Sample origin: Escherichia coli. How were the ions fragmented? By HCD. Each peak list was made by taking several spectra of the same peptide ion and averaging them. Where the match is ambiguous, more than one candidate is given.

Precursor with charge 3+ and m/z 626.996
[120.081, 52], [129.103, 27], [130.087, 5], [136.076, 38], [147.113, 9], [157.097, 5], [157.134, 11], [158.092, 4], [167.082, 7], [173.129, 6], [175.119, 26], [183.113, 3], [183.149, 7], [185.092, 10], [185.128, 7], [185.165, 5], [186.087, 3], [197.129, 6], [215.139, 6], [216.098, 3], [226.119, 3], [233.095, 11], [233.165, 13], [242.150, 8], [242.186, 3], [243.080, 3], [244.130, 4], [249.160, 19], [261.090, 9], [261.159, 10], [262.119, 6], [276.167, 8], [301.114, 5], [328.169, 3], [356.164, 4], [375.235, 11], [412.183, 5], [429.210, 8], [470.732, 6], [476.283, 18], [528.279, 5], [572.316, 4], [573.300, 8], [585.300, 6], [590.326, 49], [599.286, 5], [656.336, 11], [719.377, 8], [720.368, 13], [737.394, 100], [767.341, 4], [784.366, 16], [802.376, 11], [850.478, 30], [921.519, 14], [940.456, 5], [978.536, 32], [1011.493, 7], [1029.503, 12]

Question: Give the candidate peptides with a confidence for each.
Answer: EMIKDGQVGAIFNTVTR
Conf.: 99%

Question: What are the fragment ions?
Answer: immonium F (120.081) | int. VG-CO (129.103) | int. VG (157.097) | int. AI-CO (157.134) | y1-NH3 (158.092) | y1 (175.119) | int. AI (185.128) | int. GQ (186.087) | int. NT (216.098) | a2 (233.095) | int. IF-CO (233.165) | int. GAI (242.150) | int. IK (242.186) | b2-H2O (243.080) | int. KD (244.130) | b2 (261.090) | int. IF (261.159) | int. FN (262.119) | y2 (276.167) | int. DGQ (301.114) | b3-H2O (356.164) | y3 (375.235) | int. KDGQ (429.210) | b9-H2O 2+ (470.732) | y4 (476.283) | y5-H2O (572.316) | y5-NH3 (573.300) | y5 (590.326) | b5-H2O (599.286) | y6-H2O (719.377) | y6-NH3 (720.368) | y6 (737.394) | b7-H2O (784.366) | b7 (802.376) | y7 (850.478) | y8 (921.519) | b9-H2O (940.456) | y9 (978.536) | b10-H2O (1011.493) | b10 (1029.503)